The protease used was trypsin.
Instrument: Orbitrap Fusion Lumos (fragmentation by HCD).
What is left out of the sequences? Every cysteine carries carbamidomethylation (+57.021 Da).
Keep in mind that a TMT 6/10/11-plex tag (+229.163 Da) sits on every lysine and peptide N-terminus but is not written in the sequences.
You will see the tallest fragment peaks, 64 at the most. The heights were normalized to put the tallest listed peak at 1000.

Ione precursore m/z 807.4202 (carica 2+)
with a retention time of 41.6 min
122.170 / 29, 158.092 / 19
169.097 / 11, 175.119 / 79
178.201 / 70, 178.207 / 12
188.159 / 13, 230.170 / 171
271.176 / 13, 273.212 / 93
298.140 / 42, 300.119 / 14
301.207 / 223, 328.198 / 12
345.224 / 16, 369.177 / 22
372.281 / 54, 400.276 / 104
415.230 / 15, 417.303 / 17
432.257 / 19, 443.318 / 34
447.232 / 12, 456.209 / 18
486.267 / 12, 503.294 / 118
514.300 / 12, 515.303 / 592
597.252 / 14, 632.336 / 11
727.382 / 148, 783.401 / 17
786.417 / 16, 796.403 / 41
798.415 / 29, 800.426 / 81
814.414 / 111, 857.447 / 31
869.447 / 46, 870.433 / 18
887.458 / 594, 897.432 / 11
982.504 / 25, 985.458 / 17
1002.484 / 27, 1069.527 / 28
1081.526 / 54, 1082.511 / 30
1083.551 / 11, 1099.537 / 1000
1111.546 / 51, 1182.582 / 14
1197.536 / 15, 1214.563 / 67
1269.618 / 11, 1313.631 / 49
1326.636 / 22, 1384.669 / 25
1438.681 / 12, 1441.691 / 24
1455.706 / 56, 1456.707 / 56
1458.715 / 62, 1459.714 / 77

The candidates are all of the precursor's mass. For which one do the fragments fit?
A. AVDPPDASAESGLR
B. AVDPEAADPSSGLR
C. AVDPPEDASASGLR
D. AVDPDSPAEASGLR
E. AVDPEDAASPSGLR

D, namely AVDPDSPAEASGLR. Totals of matched b and y ions: 15 for A, 13 for B, 15 for C, 21 for D and 13 for E.

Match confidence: confident, 99%
Interpreted peaks: y1+ 175.119, y3+ 345.224, y4+ 432.257, y5+ 503.294, y6+ 632.336, y8+ 800.426, y9+ 887.458, y10+ 1002.484, y11+ 1099.537, y12+ 1214.563, y13+ 1313.631, b1+ 301.207, b2+ 400.276, b3+ 515.303, b5+ 727.382, b6+ 814.414, b8+ 982.504, b9+ 1111.546, b10+ 1182.582, b11+ 1269.618, b12+ 1326.636, y1-NH3+ 158.092, y2-NH3+ 271.176, y3-NH3+ 328.198, y4-NH3+ 415.230, y5-NH3+ 486.267, y8-NH3+ 783.401, y9-H2O+ 869.447, y9-NH3+ 870.433, y10-NH3+ 985.458, y11-H2O+ 1081.526, y11-NH3+ 1082.511, y12-NH3+ 1197.536, b6-H2O+ 796.403, a1+ 273.212, a2+ 372.281, a6+ 786.417, a9+ 1083.551, precursor-H2O++ 798.415, internal-PA 169.097, internal-PAE 298.140, internal-PDS 300.119, internal-PAEA 369.177, internal-PAEAS 456.209, internal-PDSPAE 597.252, tag ion 230.170